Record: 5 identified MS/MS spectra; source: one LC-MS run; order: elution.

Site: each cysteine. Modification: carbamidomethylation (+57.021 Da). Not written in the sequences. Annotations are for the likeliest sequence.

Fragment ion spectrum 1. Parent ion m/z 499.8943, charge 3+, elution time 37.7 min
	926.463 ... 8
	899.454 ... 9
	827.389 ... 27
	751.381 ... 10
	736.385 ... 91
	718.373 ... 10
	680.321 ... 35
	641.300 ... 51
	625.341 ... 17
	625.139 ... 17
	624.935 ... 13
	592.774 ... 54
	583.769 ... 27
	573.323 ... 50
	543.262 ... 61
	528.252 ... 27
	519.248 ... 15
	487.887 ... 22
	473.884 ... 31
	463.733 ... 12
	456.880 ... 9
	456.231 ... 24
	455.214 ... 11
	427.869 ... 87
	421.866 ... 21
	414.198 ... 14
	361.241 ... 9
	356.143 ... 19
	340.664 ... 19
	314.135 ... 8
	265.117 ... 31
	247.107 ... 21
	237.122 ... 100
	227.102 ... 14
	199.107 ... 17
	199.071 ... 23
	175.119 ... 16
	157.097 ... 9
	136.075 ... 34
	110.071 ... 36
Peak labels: 110.071 = imm. H, 175.119 = y1, 199.071 = b2-H2O, 199.107 = PE-CO internal, 227.102 = PE internal, 314.135 = b3, 340.664 = y6(2+), 356.143 = PEE internal, 414.198 = y7(2+), 427.869 = y11(3+), 455.214 = PEEV internal, 456.231 = y4, 456.880 = y12(3+), 463.733 = y8(2+), 519.248 = y9-H2O(2+), 528.252 = y9(2+), 543.262 = y5, 583.769 = y10-H2O(2+), 592.774 = y10(2+), 641.300 = y11(2+), 680.321 = y6, 827.389 = y7, 926.463 = y8
Peptide call: (+42.01)-SSPEEVFHSGHSR 0.99
Mods: acetylation on the N-terminus

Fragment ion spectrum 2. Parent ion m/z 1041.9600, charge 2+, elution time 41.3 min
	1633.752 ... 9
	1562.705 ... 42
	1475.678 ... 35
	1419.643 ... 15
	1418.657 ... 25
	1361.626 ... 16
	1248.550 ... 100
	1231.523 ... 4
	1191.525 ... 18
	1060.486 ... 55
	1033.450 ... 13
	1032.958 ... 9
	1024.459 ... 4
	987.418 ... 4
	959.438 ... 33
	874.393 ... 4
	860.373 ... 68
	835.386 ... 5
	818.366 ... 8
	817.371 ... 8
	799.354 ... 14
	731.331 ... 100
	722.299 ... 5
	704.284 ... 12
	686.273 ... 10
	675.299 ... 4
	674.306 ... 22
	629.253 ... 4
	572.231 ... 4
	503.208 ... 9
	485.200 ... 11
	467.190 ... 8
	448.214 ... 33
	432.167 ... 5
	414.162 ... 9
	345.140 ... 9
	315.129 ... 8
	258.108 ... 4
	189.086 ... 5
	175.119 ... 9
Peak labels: 175.119 = y1, 189.086 = b2, 258.108 = b3-H2O, 345.140 = b4-H2O, 432.167 = b5-H2O, 448.214 = y4, 503.208 = b6-H2O, 674.306 = y6, 704.284 = b9-H2O, 722.299 = b9, 731.331 = y7, 817.371 = y17(2+), 835.386 = b10, 860.373 = y8, 874.393 = b11-H2O, 959.438 = y9, 1032.958 = parent-H2O(2+), 1033.450 = parent-NH3(2+), 1060.486 = y10, 1191.525 = y11, 1231.523 = y12-NH3, 1248.550 = y12, 1361.626 = y13, 1418.657 = y14, 1475.678 = y15, 1562.705 = y16, 1633.752 = y17
Peptide call: STSSSASGGLGMTVEGPEGSER 0.99
Mods: none

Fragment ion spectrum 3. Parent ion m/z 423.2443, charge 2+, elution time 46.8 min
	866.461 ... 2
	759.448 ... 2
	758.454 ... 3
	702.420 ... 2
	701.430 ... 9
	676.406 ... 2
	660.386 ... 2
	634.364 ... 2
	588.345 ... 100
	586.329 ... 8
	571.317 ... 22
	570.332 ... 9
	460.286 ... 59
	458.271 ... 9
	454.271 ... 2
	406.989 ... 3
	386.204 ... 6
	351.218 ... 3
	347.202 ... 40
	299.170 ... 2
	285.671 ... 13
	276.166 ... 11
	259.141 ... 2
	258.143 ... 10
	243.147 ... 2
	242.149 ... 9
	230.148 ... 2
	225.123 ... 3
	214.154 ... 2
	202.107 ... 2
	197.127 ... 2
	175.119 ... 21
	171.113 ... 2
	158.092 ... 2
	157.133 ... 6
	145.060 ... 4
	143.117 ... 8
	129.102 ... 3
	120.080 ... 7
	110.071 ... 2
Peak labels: 143.117 = GI-CO internal, 145.060 = b2, 158.092 = y1-NH3, 171.113 = GI internal, 175.119 = y1, 214.154 = IQ-CO internal, 230.148 = a3, 242.149 = IQ internal, 258.143 = b3, 259.141 = y2-NH3, 276.166 = y2, 285.671 = y5-H2O(2+), 299.170 = GIQ internal, 347.202 = y3, 351.218 = y6(2+), 386.204 = b4, 460.286 = y4, 571.317 = y5-NH3, 588.345 = y5, 701.430 = y6, 758.454 = y7
Peptide call: SGIQLATR 0.99
Mods: none

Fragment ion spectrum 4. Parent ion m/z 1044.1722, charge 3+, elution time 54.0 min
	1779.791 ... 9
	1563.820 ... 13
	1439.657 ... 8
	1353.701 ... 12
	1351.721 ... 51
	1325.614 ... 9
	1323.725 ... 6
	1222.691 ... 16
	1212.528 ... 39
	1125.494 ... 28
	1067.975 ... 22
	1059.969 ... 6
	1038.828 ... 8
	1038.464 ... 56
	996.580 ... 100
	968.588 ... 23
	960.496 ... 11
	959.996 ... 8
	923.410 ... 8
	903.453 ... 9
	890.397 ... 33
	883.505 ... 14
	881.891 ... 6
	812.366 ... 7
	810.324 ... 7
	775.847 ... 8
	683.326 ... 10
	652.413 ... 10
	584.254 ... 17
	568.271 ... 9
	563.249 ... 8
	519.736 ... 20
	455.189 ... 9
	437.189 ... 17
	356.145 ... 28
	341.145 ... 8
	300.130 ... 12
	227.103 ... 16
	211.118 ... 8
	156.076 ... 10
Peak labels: 156.076 = y1, 211.118 = b2-NH3, 227.103 = PE internal, 300.130 = y3, 341.145 = PDQ internal, 356.145 = PEE internal, 437.189 = y4, 455.189 = PDQN internal, 519.736 = y9(2+), 563.249 = y10(2+), 568.271 = PDQNL internal, 584.254 = y5, 652.413 = b6, 683.326 = y6, 775.847 = y14-NH3(2+), 812.366 = y7, 881.891 = y16-NH3(2+), 883.505 = b9, 890.397 = y16(2+), 903.453 = b17(2+), 923.410 = y8-H2O, 959.996 = b18(2+), 960.496 = b18(2+) isotope, 968.588 = a10, 996.580 = b10, 1038.464 = y9, 1067.975 = y19(2+), 1125.494 = y10, 1212.528 = y11, 1222.691 = b12, 1323.725 = a13, 1325.614 = y12, 1351.721 = b13, 1439.657 = y13, 1779.791 = y16
Peptide call: ARPTILSSGLPEEPDQNLSSPEEVFHSGH 0.99
Mods: none

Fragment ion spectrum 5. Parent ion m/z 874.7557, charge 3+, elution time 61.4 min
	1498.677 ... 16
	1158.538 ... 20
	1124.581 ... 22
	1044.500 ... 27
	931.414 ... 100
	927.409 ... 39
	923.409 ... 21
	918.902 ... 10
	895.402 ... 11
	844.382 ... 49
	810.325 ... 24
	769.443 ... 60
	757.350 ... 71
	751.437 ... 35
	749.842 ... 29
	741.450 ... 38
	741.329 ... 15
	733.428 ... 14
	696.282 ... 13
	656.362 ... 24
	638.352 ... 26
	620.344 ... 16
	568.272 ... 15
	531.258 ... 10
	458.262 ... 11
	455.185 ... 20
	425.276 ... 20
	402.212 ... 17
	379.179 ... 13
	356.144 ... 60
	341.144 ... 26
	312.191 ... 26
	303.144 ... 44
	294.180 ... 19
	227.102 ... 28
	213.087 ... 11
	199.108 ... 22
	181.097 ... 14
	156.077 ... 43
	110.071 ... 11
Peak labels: 110.071 = imm. H, 156.077 = y1, 181.097 = b2-H2O, 199.108 = b2, 213.087 = PD internal, 227.102 = PE internal, 294.180 = b3-H2O, 303.144 = y2, 312.191 = b3, 341.144 = PDQ internal, 356.144 = PEE internal, 379.179 = y6(2+), 402.212 = y3, 425.276 = b4, 455.185 = PDQN internal, 531.258 = y4, 568.272 = PDQNL internal, 638.352 = b7-H2O, 656.362 = b7, 696.282 = PEEPDQ internal, 741.329 = y13-NH3(2+), 741.450 = a8, 749.842 = y13(2+), 751.437 = b8-H2O, 757.350 = y6, 769.443 = b8, 844.382 = y7, 918.902 = y16-NH3(2+), 927.409 = y16(2+), 931.414 = y8, 1044.500 = y9, 1124.581 = b11, 1158.538 = y10, 1498.677 = y13
Peptide call: PTILSSGLPEEPDQNLSSPEEVFH 0.99
Mods: none

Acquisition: Species: Homo sapiens. Fragmentation = HCD.